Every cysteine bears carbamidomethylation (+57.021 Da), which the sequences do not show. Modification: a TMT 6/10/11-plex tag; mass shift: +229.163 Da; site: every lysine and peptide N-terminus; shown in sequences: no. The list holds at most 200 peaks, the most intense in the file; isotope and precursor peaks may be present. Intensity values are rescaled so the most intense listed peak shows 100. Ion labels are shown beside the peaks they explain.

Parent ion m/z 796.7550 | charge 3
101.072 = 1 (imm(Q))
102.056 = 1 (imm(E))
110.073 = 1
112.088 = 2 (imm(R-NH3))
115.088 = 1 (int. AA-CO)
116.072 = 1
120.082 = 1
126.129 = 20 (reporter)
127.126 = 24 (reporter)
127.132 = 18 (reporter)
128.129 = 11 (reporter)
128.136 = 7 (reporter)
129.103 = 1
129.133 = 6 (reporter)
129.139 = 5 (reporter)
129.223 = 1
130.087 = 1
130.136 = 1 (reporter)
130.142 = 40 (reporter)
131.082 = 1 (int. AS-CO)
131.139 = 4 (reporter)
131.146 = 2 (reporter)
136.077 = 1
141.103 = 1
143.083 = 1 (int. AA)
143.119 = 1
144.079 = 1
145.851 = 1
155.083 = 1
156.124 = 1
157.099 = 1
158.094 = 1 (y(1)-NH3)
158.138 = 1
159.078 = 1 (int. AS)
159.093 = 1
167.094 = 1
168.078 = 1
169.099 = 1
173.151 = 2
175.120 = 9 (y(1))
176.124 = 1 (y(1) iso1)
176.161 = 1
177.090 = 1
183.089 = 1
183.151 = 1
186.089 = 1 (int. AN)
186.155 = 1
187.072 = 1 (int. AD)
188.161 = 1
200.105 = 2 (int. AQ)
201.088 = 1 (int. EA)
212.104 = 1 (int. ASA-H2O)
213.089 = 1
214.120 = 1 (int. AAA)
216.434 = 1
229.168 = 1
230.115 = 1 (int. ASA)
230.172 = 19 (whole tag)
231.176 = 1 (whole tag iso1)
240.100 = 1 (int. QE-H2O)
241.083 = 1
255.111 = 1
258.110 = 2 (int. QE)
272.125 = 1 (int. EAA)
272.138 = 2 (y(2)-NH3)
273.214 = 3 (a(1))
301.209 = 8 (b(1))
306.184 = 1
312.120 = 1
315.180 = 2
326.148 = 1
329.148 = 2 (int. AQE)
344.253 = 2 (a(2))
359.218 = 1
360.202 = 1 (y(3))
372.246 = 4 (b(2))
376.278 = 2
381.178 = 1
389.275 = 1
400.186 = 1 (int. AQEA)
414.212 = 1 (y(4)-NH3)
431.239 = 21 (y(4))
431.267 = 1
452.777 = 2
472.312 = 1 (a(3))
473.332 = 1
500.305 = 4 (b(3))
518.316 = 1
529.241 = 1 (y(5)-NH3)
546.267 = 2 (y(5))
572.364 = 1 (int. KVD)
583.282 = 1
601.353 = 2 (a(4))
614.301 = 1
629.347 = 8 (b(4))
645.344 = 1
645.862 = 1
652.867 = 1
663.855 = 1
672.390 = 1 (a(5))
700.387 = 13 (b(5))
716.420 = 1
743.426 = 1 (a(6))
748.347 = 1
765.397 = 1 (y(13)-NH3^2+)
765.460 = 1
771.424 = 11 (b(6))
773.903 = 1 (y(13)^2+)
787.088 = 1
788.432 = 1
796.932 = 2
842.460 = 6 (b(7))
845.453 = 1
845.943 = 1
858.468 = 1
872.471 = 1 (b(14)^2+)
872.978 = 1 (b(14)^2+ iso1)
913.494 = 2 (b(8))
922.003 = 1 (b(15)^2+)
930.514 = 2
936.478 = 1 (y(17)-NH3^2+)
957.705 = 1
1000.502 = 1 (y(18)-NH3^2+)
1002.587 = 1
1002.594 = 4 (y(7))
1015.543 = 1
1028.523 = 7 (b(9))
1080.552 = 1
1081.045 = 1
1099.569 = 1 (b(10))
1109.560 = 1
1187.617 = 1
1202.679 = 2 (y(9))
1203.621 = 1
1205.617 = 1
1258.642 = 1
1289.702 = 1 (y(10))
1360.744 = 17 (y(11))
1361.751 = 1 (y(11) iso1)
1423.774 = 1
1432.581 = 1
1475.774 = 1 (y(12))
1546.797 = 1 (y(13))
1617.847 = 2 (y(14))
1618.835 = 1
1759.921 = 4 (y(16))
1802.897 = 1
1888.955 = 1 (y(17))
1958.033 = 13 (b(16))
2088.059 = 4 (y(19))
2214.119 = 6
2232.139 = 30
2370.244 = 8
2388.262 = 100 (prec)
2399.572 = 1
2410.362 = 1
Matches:
- AAQEAAAADASAEKVDAANR - 99%
Calculated monoisotopic mass: 2387.2447 Da
Matched intensity: 81%
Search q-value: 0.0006
Protein: Potassium binding protein Kbp (lysM, Q0KCT9)
Order taken from the database: A12-E13, A18-N19

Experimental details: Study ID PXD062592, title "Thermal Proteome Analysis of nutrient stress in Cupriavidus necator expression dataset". Taxonomy: Cupriavidus necator H16. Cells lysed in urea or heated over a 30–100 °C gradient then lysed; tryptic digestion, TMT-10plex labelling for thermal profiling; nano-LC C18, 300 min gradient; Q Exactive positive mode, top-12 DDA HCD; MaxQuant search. Sample conditions: strain: H16; material: cells. The digestion used trypsin. What were the spectra measured on? Q Exactive. Multiply charged fragments may be listed at their singly charged m/z, since the data were charge-deconvoluted.